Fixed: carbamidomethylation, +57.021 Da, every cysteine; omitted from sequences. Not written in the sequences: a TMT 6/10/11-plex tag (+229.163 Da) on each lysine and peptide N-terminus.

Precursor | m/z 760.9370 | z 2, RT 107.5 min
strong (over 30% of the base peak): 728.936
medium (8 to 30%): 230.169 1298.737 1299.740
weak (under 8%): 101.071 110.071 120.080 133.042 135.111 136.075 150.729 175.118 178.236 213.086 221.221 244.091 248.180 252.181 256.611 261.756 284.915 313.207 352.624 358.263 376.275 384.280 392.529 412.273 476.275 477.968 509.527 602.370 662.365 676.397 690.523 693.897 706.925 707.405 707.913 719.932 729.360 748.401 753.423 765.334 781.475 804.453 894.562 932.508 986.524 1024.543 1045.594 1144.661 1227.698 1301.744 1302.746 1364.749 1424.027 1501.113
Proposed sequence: M[Oxidation]VLQQISTSLR [90%]
Precursor mass error: -0.0 ppm; Bonds covered: 7 of 10; From protein: medium-chain acyl-CoA ligase (ACSM1, A0ABI7Z394); Species: Felis catus; Order not fixed by the main ion series: I6-S7, T8-L10
Annotation: 175.12 = y1, 676.40 = y6, 804.45 = y7, 932.51 = y8, 1144.66 = y10, 476.28 = b2, 1045.59 = b7, 412.27 = b2-CH4SO, 781.48 = b5-CH4SO, 894.56 = b6-CH4SO, 728.94 = precursor-CH4SO++, 101.07 = immonium Q, 230.17 = cleaved tag

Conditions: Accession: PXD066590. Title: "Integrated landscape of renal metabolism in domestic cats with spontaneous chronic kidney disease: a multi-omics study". The sample material stems from Felis catus. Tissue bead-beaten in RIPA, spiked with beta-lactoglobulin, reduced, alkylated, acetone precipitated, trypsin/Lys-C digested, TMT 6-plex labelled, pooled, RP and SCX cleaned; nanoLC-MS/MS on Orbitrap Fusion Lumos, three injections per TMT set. Proteins were proteolysed with trypsin. Which instrument? Orbitrap Fusion Lumos.